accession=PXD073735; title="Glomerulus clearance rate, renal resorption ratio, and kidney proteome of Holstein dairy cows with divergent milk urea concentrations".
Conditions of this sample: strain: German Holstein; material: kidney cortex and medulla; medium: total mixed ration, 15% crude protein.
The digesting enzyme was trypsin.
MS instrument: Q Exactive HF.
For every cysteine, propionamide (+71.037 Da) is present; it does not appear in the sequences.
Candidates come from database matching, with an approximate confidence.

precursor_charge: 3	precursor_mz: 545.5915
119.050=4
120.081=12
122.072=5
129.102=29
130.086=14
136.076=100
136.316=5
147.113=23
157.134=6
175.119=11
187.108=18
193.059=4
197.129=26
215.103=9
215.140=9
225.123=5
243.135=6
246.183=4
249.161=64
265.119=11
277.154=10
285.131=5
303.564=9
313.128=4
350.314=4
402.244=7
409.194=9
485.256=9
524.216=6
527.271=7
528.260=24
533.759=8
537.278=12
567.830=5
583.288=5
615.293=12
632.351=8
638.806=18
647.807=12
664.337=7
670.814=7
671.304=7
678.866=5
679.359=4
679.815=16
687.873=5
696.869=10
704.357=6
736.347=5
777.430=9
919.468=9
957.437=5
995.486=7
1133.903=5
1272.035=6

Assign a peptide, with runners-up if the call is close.
YIEYM[Oxidation]GPIKDMMK
Confidence in the match: confident, 99%

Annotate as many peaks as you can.
136.076 (immonium Y); 249.161 (a2); 129.102 (y1-H2O); 147.113 (y1); 679.815 (y11(2+)); 130.086 (y1-NH3); 647.807 (y11-CH4SO(2+)); 615.293 (y10(2+)); 277.154 (b2); 409.194 (y3); 919.468 (y8); 215.140 (internal IE-CO); 533.759 (y9(2+)); 671.304 (y11-NH3(2+)); 670.814 (y11-H2O(2+)); 243.135 (internal IE); 704.357 (y12-CH4SO(2+)); 524.216 (y4); 736.347 (y12(2+)); 225.123 (internal IE-H2O); 583.288 (y10-CH4SO(2+))

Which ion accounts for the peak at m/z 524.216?
The ion observed at m/z 524.216 is y4. It represents the last 4 residues (DMMK), charge 1+.

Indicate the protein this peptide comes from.
15-hydroxyprostaglandin dehydrogenase [NAD(+)] (HPGD, Q3T0C2), residues 203 to 215.

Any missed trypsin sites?
1 found, after K9.

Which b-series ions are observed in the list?
b2.